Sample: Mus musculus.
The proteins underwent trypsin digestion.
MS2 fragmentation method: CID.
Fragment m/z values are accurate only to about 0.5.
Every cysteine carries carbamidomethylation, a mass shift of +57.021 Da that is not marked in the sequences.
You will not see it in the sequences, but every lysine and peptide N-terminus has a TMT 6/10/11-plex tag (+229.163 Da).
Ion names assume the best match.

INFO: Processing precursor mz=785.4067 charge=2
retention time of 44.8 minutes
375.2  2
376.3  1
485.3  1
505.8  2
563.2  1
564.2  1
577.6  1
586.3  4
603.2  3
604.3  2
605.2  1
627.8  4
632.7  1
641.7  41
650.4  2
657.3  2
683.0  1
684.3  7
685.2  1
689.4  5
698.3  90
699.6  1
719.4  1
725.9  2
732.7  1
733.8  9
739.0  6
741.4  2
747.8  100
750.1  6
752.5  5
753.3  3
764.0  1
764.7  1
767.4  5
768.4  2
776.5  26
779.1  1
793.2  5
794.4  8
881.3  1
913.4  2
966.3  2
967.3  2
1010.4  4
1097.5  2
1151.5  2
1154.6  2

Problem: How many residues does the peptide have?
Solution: It contains 13 residues.

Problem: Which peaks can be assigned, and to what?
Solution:
mz,ion
641.7,b10^2
657.3,b4
698.3,b11^2
747.8,b12^2
776.5,parent-H2O^2
794.4,b5
1010.4,b7

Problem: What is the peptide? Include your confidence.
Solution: VQAEHSESGQLVG, confident, 98%

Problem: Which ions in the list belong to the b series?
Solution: b4, b5, b7, b10, b11 and b12.

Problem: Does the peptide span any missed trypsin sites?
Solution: No, none.

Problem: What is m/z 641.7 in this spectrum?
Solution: What appears at m/z 641.7 is b10^2, namely the first 10 residues (VQAEHSESGQ), charge 2+.